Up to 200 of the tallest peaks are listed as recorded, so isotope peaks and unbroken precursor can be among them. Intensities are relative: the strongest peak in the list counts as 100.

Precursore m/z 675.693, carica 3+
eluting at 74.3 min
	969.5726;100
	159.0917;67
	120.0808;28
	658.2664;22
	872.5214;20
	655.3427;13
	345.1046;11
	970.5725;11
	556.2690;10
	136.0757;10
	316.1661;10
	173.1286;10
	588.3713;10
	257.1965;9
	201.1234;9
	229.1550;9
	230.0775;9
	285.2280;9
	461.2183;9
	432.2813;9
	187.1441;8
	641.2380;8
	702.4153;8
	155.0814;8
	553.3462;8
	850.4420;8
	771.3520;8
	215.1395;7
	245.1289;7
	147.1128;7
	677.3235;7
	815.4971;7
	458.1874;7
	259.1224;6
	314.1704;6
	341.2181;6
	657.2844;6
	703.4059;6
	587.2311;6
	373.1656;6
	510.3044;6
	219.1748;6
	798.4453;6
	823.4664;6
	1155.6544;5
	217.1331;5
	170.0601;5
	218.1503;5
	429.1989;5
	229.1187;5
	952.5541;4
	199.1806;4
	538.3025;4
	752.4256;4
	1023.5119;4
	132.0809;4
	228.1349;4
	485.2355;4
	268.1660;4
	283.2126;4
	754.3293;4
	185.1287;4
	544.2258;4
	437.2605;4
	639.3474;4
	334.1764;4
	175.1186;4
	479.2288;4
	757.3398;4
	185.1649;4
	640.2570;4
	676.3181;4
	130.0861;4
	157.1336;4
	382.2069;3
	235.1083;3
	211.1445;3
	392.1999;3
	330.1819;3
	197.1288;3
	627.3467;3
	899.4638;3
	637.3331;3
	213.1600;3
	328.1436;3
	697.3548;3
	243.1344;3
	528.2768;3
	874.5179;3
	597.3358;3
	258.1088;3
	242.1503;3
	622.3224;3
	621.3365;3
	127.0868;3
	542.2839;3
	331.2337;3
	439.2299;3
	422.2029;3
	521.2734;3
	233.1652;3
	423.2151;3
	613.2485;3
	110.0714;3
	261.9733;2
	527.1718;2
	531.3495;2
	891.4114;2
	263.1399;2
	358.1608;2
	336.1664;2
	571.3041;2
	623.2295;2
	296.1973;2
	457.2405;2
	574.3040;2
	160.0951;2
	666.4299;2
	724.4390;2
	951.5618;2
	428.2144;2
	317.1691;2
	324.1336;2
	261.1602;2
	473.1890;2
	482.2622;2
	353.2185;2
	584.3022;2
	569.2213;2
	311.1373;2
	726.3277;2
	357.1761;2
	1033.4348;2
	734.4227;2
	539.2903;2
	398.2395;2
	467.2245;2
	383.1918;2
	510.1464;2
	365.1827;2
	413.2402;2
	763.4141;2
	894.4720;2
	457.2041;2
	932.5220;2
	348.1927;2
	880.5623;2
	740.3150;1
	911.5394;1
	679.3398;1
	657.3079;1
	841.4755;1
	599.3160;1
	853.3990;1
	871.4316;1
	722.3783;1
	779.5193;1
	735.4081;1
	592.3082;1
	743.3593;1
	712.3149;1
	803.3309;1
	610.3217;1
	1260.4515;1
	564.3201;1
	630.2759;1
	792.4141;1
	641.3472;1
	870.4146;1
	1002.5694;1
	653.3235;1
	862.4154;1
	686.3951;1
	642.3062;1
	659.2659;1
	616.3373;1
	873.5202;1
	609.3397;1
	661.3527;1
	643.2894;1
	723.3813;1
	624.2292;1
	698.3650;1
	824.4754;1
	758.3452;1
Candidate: NDDLEAIVWPGLNGVTLAK
Estimated confidence: 99%
Calculated mass: 2024.0579 Da
Intensity explained: 51%
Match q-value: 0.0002
Stretches of unproven order: N1-D2
Annotation: {"969.5726": "y10", "159.0917": "imm. W", "658.2664": "b6", "872.5214": "y9", "345.1046": "b3", "970.5725": "y10 iso1", "588.3713": "y6", "201.1234": "y2-NH3", "230.0775": "b2", "432.2813": "y4", "187.1441": "internal TL-CO", "641.2380": "b6-NH3", "702.4153": "y7", "155.0814": "internal PG", "771.3520": "b7", "215.1395": "internal TL", "147.1128": "y1", "815.4971": "y8", "458.1874": "b4", "314.1704": "internal LEA", "587.2311": "b5", "1155.6544": "y11", "218.1503": "y2", "429.1989": "internal DLEA", "229.1187": "internal DL", "952.5541": "y10-NH3", "538.3025": "internal PGLNGV", "228.1349": "internal LN", "268.1660": "internal PGL", "754.3293": "b7-NH3", "185.1287": "internal AI", "185.1649": "internal IV-CO", "640.2570": "b6-H2O", "130.0861": "y1-NH3", "157.1336": "internal AI-CO", "382.2069": "internal PGLN", "197.1288": "internal TL-H2O", "213.1600": "internal IV", "243.1344": "internal LE", "127.0868": "internal PG-CO", "331.2337": "y3", "439.2299": "internal PGLNG", "531.3495": "y5", "358.1608": "internal DLE", "160.0951": "imm. W iso1", "951.5618": "y10-H2O", "473.1890": "internal DDLE", "569.2213": "b5-H2O", "413.2402": "internal EAIV", "853.3990": "b8-NH3", "743.3593": "a7", "630.2759": "a6", "870.4146": "b8", "659.2659": "b6 iso1", "873.5202": "y9 iso1"}

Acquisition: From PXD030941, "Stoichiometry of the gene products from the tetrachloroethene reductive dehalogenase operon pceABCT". Cell-free extracts and soluble and membrane fractions from cultures grown on H2 with tetrachloroethene were analysed by discovery shotgun proteomics. These runs guided peptide selection for a targeted, heavy-peptide quantification. Proteins were digested with trypsin. MS/MS acquired on Orbitrap Exploris 480.